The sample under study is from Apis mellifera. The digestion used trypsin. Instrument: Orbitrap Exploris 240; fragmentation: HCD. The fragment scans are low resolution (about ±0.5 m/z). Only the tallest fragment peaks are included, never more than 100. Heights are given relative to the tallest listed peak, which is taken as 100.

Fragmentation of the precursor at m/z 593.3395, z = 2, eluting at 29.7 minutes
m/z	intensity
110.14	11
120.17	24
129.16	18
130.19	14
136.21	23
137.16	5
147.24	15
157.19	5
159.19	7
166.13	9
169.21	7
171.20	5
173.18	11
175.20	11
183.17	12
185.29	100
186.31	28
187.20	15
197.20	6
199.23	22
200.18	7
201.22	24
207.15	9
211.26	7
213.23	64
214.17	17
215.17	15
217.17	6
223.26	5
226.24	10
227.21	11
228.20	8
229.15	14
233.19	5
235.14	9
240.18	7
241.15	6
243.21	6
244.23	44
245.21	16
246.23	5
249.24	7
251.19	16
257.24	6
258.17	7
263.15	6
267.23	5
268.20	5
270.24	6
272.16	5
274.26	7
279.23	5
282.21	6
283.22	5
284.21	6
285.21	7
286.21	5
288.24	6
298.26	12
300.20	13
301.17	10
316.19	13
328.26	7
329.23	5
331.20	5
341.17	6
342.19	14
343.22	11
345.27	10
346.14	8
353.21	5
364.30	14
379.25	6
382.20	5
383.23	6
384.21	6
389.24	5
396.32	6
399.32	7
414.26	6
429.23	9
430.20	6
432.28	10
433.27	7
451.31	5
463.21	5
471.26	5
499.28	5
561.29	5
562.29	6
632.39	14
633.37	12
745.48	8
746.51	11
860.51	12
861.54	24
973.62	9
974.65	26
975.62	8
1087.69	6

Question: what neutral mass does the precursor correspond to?
1184.664 Da, from (m/z − 1.00728) × 2.

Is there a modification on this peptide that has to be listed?
No modifications to list.

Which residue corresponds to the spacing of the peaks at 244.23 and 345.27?
Taking the difference yields 101.04, in agreement with threonine (T), residue mass 101.05.

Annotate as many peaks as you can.
129.16 = y1-18; 147.24 = y1; 185.29 = a2; 213.23 = b2; 226.24 = y2-18; 227.21 = y2-17; 244.23 = y2; 298.26 = a3; 328.26 = y3-17; 345.27 = y3; 414.26 = y4-18; 432.28 = y4; 561.29 = y5; 632.39 = y6; 745.48 = y7; 860.51 = y8; 973.62 = y9

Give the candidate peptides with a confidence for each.
VLIDLAESTPK
Chance of being right: 0.99

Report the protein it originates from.
Importin-5 (LOC724927, A0A7M7L2L1), residues 249 to 259.

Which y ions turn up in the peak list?
y1, y2, y3, y4, y5, y6, y7, y8 and y9.

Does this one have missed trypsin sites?
None present.